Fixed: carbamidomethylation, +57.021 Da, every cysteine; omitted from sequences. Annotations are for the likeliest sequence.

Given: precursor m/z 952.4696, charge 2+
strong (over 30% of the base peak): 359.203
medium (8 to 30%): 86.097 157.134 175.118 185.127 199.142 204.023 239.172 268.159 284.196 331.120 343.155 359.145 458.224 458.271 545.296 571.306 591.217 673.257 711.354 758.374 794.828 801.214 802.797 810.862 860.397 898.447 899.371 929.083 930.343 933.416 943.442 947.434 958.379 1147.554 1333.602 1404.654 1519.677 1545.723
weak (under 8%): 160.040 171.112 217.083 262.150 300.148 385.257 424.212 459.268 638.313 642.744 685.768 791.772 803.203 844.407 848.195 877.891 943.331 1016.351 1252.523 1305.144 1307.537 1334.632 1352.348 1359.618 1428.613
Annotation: 175.12 y1, 262.15 y2, 359.20 y3, 458.27 y4, 545.30 y5, 947.43 y9, 1147.55 y11, 1333.60 y13, 1404.65 y14, 1519.68 y15, 810.86 y16^2+, 860.40 y17^2+, 185.13 b2, 284.20 b3, 571.31 b6, 844.41 b9, 1359.62 b14, 1545.72 b16, 157.13 a2, 943.44 precursor-18^2+, 171.11 int AV, 217.08 int TD, 86.10 Imm-L/I
Plausible peptides:
1. LAVTDAGESLDDTASVPSR	very high, 99%
Modifications: none
Molecular formula: C78H130N22O33
Error: +4.0 ppm
Cleavages seen: 13 of 18
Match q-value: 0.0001
Protein: CopG family transcriptional regulator (HFX_2647, I3R7W5)
Location: 41-59
Protein's organism: Haloferax mediterranei
Order not shown by the fragments: L1-A2, G7-E8, D11-A14

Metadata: The sample under study is from Haloferax mediterranei ATCC 33500. Conditions of this sample: strain: R-4 (ATCC 33500); material: membrane fraction (detergent micelles); genotype: wild type; treatment: anaerobic with 50 mM nitrate (denitrifying); time: 6 days anaerobic incubation; medium: 20% salt water with 0.5% yeast extract; extract: Triton X-100 solubilised membrane proteins; method: reversed-phase peptide LC, positive ESI QTOF, Auto MS/MS. Digestion: trypsin. Ions fragmented via CID.